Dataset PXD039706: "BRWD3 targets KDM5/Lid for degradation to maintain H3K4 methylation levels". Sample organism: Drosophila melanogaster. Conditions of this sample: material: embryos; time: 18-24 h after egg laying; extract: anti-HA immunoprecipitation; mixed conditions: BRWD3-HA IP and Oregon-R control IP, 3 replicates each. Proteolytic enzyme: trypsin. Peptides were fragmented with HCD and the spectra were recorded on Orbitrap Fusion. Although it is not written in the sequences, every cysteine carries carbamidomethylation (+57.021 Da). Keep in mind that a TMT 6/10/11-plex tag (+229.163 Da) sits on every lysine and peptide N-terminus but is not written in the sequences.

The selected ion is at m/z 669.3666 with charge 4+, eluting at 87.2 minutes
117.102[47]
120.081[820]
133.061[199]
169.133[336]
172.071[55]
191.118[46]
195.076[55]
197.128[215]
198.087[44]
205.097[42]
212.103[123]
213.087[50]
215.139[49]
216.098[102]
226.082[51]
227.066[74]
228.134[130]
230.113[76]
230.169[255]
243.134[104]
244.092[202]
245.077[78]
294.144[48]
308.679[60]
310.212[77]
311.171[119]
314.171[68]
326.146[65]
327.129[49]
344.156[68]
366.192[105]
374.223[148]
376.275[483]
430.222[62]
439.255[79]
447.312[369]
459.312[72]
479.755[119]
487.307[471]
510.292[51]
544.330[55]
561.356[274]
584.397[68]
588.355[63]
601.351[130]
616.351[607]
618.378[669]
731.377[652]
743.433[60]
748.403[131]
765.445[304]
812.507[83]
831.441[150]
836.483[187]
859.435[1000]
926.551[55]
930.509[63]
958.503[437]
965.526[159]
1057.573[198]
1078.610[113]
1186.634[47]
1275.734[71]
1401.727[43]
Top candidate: GSLEDQVVQTNPVLEAFGNAK, 99%
Mass error: -0.2 ppm | Intensity explained: 87% | Bond coverage: 15 of 20 | Neutral mass: 2673.437 Da
Marked peaks:
ion	m/z
immonium F	120.081
PV-CO internal	169.133
GN internal	172.071
PV internal	197.128
TN-H2O internal	198.087
FG internal	205.097
NP internal	212.103
LE-CO internal	215.139
TN internal	216.098
ED-H2O internal	227.066
QV internal	228.134
QT internal	230.113
intact tag	230.169
LE internal	243.134
DQ internal	244.092
ED internal	245.077
PVL internal	310.212
NPV internal	311.171
LEA internal	314.171
QTN-H2O internal	326.146
QTN internal	344.156
b2	374.223
y1	376.275
PVLE internal	439.255
y2	447.312
a3	459.312
b3	487.307
PVLEA internal	510.292
y3-NH3	544.330
y3	561.356
a4	588.355
y4-NH3	601.351
b4	616.351
y4	618.378
b5	731.377
y5	765.445
a6	831.441
y6	836.483
b6	859.435
a7	930.509
b7	958.503
y7	965.526
b8	1057.573
y8	1078.610